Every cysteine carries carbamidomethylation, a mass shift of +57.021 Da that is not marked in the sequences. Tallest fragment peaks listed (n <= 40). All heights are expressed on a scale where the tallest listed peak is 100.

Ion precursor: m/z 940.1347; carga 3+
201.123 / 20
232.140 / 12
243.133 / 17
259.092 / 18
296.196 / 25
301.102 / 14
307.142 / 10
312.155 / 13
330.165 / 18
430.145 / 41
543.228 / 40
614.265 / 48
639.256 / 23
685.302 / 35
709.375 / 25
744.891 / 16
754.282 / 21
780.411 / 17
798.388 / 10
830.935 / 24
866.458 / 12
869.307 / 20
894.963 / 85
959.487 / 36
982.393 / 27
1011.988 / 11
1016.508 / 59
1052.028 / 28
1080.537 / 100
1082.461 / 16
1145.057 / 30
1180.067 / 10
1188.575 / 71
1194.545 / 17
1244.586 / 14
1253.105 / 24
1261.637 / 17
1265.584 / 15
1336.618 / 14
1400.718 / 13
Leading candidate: LSLESEGANEGATAAPELSALEEAFRR - 99%
Chemical formula: C119H192N34O45
Share of listed intensity explained: 63%
From protein: Tubulin polymerization-promoting protein (Tppp, Q7TQD2)
Location: 30-56
Fragment ions: 1080.54 y21²⁺ | 894.96 y17²⁺ | 1188.58 y23²⁺ | 1016.51 y19²⁺ | 959.49 y18²⁺ | 1145.06 y22²⁺ | 1052.03 y20²⁺ | 709.38 y12²⁺ | 296.20 b3-H2O | 830.94 y15²⁺ | 1253.11 y24²⁺ | 201.12 b2 | 259.09 internal EE | 330.17 internal SLE | 243.13 internal LE | 780.41 y14²⁺ | 744.89 y13²⁺ | 1244.59 y24-NH3²⁺ | 1400.72 y12-NH3 | 312.16 internal SLE-H2O | 866.46 y16²⁺ | 1180.07 y23-NH3²⁺

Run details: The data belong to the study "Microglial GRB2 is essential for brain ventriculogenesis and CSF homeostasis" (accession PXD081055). The analysed material came from Mus musculus. The study asks how loss of the adaptor protein GRB2 in microglia affects brain development and cerebrospinal fluid homeostasis. Whole brains from control (Grb2 fl/fl) mice and hydrocephalic mice with microglia-specific Grb2 deletion (Cx3cr1-Cre Grb2 fl/fl) were compared by label-free proteomics. Sample conditions: material: whole brain; genotype: microglia-specific Grb2 knockout (Cx3cr1-Cre Grb2 fl/fl); health: hydrocephalus. Peptides were generated by digestion with trypsin. The instrument was Q Exactive Plus, and the fragmentation method was HCD.